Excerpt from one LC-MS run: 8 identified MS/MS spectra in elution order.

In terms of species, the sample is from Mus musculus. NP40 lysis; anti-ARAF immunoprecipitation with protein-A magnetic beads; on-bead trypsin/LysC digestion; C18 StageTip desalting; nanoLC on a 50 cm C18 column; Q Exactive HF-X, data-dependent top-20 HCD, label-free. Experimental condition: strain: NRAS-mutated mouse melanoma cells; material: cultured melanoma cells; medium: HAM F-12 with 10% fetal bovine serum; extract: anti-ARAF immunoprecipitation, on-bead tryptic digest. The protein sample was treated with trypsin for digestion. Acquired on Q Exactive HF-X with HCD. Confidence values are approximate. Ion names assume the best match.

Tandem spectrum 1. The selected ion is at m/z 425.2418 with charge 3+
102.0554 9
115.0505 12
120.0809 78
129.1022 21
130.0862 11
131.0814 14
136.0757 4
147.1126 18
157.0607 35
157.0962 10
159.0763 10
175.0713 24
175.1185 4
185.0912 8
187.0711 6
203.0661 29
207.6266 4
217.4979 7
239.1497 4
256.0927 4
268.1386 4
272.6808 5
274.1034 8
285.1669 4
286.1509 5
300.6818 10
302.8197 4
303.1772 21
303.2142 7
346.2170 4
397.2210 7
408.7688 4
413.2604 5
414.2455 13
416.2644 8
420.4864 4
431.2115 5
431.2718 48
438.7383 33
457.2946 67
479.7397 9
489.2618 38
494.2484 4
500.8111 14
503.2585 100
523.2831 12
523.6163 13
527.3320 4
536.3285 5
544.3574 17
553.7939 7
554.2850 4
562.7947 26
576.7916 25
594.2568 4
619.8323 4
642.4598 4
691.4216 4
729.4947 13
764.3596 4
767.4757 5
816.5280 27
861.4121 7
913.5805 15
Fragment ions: 147.1126: y(1) +K, 642.4598: y(5), 729.4947: y(6) +S, 816.5280: y(7) +S, 408.7688: y(7)(2+), 913.5805: y(8) +P, 457.2946: y(8)(2+), 500.8111: y(9)(2+) +S, 536.3285: y(10)(2+) +A, 203.0661: b(2) +SD, 274.1034: b(3) +A, 129.1022: y(1)-18, 130.0862: y(1)-17, 256.0927: b(3)-18, 175.0713: a(2)
Candidates:
  SDASPSSIRILK, 0.99
Formula: C54H96N16O19

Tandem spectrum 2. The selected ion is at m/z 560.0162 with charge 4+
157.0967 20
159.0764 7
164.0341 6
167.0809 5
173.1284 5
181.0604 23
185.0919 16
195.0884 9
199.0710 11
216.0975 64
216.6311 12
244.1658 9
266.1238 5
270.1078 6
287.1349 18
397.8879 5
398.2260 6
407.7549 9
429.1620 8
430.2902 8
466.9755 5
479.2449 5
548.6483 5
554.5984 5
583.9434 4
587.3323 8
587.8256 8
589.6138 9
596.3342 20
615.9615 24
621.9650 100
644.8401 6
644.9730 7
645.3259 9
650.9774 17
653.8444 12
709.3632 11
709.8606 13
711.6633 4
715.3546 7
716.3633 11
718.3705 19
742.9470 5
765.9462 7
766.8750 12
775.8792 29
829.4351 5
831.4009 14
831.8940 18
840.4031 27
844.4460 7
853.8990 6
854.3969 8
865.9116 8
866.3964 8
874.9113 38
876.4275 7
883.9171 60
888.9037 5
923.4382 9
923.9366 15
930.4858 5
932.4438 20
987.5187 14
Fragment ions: 430.2902: y(3) +RVR, 407.7549: y(6)(2+) +LRD, 596.3342: y(9)(2+) +TFE, 397.8879: y(9)(3+), 653.8444: y(10)(2+) +D, 718.3705: y(11)(2+) +E, 479.2449: y(11)(3+), 775.8792: y(12)(2+) +D, 840.4031: y(13)(2+) +E, 883.9171: y(14)(2+) +S, 589.6138: y(14)(3+), 932.4438: y(15)(2+) +P, 621.9650: y(15)(3+), 650.9774: y(16)(3+) +S, 216.0975: b(2) +SQ, 287.1349: b(3) +A, 587.3323: y(9)-18(2+), 587.8256: y(9)-17(2+), 644.8401: y(10)-18(2+), 645.3259: y(10)-17(2+), 709.3632: y(11)-18(2+), 709.8606: y(11)-17(2+), 766.8750: y(12)-18(2+), 831.4009: y(13)-18(2+), 831.8940: y(13)-17(2+), 874.9113: y(14)-18(2+), 923.4382: y(15)-18(2+), 923.9366: y(15)-17(2+), 199.0710: b(2)-17, 270.1078: b(3)-17, 157.0967: internal SP-28, 159.0764: internal AS, 167.0809: internal SP-18, 185.0919: internal SP, 429.1620: internal PSED, 398.2260: y(9)(3+) iso1
Candidates:
  SQASPSEDEDTFELRDRVR, 0.99
Formula: C91H145N29O37

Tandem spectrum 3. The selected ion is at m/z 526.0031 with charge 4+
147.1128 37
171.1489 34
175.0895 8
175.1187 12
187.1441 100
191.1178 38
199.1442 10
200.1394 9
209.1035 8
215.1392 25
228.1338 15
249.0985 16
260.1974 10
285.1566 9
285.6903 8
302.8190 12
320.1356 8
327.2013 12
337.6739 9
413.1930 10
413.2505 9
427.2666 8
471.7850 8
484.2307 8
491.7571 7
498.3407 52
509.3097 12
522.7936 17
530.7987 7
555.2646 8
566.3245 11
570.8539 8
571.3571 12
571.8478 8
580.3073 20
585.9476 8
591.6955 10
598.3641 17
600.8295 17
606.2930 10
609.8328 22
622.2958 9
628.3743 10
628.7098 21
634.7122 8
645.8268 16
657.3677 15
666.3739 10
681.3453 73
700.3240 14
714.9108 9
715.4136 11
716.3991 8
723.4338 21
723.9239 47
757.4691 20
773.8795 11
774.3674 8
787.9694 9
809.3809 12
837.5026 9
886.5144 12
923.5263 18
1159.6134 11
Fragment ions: 147.1128: y(1) +K, 260.1974: y(2) +I, 491.7571: y(8)(2+), 606.2930: y(10)(2+) +ND, 700.3240: y(12)(2+) +ST, 773.8795: y(13)(2+) +F, 809.3809: y(14)(2+) +A, 484.2307: b(4), 555.2646: b(5) +A, 191.1178: a(2)
Candidates:
  AFQHAFSTNDCSRNVYIK, 0.90
Formula: C92H137N27O28S

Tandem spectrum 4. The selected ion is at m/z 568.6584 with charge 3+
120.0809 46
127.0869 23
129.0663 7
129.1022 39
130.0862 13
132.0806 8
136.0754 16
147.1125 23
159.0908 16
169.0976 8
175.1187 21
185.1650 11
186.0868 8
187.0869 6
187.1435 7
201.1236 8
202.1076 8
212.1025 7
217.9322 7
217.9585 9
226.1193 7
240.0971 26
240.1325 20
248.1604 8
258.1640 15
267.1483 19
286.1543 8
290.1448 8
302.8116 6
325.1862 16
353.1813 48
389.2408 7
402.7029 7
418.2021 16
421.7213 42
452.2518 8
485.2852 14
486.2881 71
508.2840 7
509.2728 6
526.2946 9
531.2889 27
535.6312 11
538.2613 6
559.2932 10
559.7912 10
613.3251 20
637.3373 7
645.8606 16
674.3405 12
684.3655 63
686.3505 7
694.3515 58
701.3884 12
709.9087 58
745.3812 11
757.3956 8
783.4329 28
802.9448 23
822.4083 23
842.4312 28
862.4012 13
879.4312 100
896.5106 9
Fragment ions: 147.1125: y(1) +K, 248.1604: y(2) +T, 509.2728: y(4) +FN, 645.8606: y(11)(2+), 709.9087: y(12)(2+) +K, 802.9448: y(13)(2+) +W, 535.6312: y(13)(3+), 286.1543: b(2) +VW, 129.1022: y(1)-18, 130.0862: y(1)-17, 485.2852: internal QRIS, 120.0809: immonium F, 159.0908: immonium W
Candidates:
  VWKQRISSPLFNTK, 0.90
Formula: C79H126N22O20

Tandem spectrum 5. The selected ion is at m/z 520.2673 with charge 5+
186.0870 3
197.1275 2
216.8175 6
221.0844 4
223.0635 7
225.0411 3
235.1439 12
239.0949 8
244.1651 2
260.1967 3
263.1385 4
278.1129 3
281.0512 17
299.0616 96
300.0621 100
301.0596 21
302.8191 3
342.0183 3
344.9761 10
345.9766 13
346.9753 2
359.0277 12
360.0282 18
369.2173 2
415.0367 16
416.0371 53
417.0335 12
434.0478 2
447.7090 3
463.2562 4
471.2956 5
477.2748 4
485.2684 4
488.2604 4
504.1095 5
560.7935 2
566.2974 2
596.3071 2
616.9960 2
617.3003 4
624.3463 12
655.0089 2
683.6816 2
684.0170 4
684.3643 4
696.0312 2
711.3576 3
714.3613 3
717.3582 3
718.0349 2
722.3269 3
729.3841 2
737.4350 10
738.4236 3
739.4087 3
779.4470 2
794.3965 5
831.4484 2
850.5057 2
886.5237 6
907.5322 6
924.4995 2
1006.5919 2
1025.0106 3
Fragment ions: 477.2748: y(4), 624.3463: y(5) +F, 737.4350: y(6) +I, 369.2173: y(6)(2+), 850.5057: y(7) +I, 907.5322: y(8) +G, 1006.5919: y(9) +V, 1025.0106: y(18)(2+), 683.6816: y(18)(3+), 717.3582: y(19)(3+) +T, 263.1385: b(2) +VY, 235.1439: a(2), 684.0170: y(18)(3+) iso1
Candidates:
  VYNATSDADLKEHM[Oxidation]VGIIFSRSK, 0.90
Formula: C113H181N31O37S
Apparently also in the isolation window: KQEVPEEKYLTLEGFHK [z=4] - 485.2684: b(4), 488.2604: y(4), 617.3003: y(5), 711.3576: b(6)

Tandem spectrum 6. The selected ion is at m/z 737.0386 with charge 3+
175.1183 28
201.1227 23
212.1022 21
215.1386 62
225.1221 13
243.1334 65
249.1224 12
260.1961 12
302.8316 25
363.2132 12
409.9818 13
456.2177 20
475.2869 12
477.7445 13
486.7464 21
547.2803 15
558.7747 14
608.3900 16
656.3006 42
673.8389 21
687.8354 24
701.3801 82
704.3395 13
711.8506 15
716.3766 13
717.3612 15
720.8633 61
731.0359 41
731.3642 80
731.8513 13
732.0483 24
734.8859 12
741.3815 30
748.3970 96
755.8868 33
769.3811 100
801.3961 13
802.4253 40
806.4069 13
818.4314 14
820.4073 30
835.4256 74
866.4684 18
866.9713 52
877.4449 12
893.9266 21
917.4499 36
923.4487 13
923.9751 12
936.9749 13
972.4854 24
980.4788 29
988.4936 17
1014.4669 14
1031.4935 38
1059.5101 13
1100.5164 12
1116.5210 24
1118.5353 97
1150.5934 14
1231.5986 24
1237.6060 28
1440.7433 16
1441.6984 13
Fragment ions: 175.1183: y(1) +R, 748.3970: y(6), 835.4256: y(7) +S, 972.4854: y(8) +H, 486.7464: y(8)(2+), 1059.5101: y(9) +S, 1116.5210: y(10) +G, 558.7747: y(10)(2+), 1440.7433: y(14), 720.8633: y(14)(2+), 877.4449: y(17)(2+) +EAL, 456.2177: b(4), 656.3006: b(6) +EA, 769.3811: b(7) +L, 923.4487: b(9) +PG, 980.4788: b(10) +G, 547.2803: b(11)(2+) +L, 1150.5934: b(12) +G, 1237.6060: b(13) +S, 687.8354: b(14)(2+) +H, 731.3642: b(15)(2+) +S, 477.7445: y(8)-18(2+), 711.8506: y(14)-18(2+), 741.3815: a(7), 731.0359: p-18(3+), 212.1022: internal PGG, 215.1386: internal LE-28, 225.1221: internal LE-18, 243.1334: internal LE
Candidates:
  RSPDEALPGGLGSHSPYALER, 0.99
Formula: C95H149N29O32

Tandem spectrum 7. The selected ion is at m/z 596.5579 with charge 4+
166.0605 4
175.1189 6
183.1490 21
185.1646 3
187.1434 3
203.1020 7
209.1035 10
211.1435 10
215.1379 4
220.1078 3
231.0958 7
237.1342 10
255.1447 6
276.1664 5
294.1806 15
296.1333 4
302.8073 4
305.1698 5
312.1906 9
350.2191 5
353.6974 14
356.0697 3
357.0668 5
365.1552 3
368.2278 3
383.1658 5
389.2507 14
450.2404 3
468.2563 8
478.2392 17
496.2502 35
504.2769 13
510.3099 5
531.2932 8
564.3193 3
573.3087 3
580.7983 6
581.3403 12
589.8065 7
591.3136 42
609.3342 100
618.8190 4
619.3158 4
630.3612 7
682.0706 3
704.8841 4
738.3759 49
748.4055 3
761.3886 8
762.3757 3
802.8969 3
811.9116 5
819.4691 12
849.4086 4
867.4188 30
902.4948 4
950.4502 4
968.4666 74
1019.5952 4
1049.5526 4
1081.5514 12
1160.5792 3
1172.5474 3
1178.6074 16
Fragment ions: 255.1447: y(2) +VH, 368.2278: y(3) +L, 531.2932: y(4) +Y, 630.3612: y(5) +V, 237.1342: b(2) +VH, 350.2191: b(3) +L, 618.8190: b(11)(2+), 811.9116: b(15)(2+), 802.8969: b(15)-18(2+), 619.3158: b(11)(2+) iso1
Candidates:
  VHLTENGLRTDIGDTMVYLVH, 0.90
Formula: C104H167N29O33S
Apparently also in the isolation window: HASSILPITEFSDITR [z=3] - 175.1189: y(1), 209.1035: b(2), 276.1664: y(2), 296.1333: b(3), 383.1658: b(4), 389.2507: y(3), 496.2502: b(5), 504.2769: y(4), 609.3342: b(6), 738.3759: y(6), 819.4691: b(8), 867.4188: y(7), 968.4666: y(8), 1081.5514: y(9), 1178.6074: y(10)

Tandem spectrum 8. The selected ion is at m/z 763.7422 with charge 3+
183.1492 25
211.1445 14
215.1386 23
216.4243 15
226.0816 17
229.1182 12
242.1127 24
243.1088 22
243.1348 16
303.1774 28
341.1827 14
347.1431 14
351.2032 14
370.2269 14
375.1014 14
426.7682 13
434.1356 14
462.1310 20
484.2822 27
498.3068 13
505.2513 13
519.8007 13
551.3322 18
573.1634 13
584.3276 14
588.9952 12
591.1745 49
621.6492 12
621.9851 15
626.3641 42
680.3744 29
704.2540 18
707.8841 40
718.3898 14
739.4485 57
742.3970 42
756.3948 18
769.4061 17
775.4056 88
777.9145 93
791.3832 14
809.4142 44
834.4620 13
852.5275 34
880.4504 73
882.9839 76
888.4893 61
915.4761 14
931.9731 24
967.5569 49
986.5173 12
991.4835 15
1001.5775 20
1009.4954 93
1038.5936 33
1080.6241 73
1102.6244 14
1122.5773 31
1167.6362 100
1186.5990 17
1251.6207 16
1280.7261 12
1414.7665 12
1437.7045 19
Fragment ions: 551.3322: y(4), 680.3744: y(5) +E, 809.4142: y(6) +E, 880.4504: y(7) +A, 1009.4954: y(8) +E, 505.2513: y(8)(2+), 1122.5773: y(9) +I, 1251.6207: y(10) +E, 498.3068: b(4), 626.3641: b(5) +Q, 739.4485: b(6) +L, 370.2269: b(6)(2+), 852.5275: b(7) +L, 426.7682: b(7)(2+), 967.5569: b(8) +D, 484.2822: b(8)(2+), 1038.5936: b(9) +A, 519.8007: b(9)(2+), 1167.6362: b(10) +E, 584.3276: b(10)(2+), 1280.7261: b(11) +I, 991.4835: y(8)-18, 215.1386: internal EI-28, 229.1182: internal VE, 243.1348: internal EI
Candidates:
  RLVEQLLDAEIEAEEFTRK, 0.99
Formula: C100H165N27O34